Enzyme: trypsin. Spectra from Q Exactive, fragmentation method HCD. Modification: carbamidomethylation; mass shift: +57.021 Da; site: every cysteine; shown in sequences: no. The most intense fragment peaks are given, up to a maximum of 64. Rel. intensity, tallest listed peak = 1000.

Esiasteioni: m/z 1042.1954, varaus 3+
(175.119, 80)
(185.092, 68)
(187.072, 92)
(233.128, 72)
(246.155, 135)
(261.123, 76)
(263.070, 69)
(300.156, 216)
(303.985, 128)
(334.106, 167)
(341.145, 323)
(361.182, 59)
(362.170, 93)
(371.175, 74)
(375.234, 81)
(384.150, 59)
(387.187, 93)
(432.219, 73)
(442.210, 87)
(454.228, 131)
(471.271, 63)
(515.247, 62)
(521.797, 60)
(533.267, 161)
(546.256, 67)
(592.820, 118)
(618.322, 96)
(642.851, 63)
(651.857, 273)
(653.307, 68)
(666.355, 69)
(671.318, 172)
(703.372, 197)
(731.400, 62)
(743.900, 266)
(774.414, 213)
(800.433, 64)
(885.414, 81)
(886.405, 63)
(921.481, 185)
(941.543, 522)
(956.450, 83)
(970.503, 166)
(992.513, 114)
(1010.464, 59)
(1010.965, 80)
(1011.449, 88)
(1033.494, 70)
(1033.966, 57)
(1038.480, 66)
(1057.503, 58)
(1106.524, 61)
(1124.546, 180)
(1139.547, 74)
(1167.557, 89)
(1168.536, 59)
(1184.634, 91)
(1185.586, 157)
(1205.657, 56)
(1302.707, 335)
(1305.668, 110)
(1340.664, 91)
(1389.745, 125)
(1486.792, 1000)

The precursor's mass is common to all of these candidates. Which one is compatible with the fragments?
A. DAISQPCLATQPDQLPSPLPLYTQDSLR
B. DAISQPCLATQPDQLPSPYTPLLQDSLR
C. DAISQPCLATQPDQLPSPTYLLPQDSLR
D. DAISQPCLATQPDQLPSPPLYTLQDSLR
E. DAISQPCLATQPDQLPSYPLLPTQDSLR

DAISQPCLATQPDQLPSPYTPLLQDSLR (B). The counts of b and y ions that match are 19 for A, 23 for B, 21 for C, 20 for D and 19 for E.

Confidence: high, 99%
Interpreted peaks: y1+ at 175.119, internal PS at 185.092, b2+ at 187.072, internal PY-CO at 233.128, internal PY at 261.123, b3+ at 300.156, internal QPD at 341.145, internal PYT at 362.170, internal PCL at 371.175, y3+ at 375.234, b4+ at 387.187, internal PCLA at 442.210, internal PDQL at 454.228, y8++ at 471.271, b5+ at 515.247, y9++ at 521.797, internal PSPYT at 546.256, y5+ at 618.322, y11-H2O++ at 642.851, y11++ at 651.857, internal PCLATQ at 671.318, y6+ at 731.400, y13++ at 743.900, y14++ at 800.433, b8+ at 885.414, y8+ at 941.543, b9+ at 956.450, y17++ at 970.503, b10+ at 1057.503, b11-H2O+ at 1167.557, b11-NH3+ at 1168.536, y10+ at 1205.657, y11+ at 1302.707, y23++ at 1305.668, y12+ at 1389.745, y13+ at 1486.792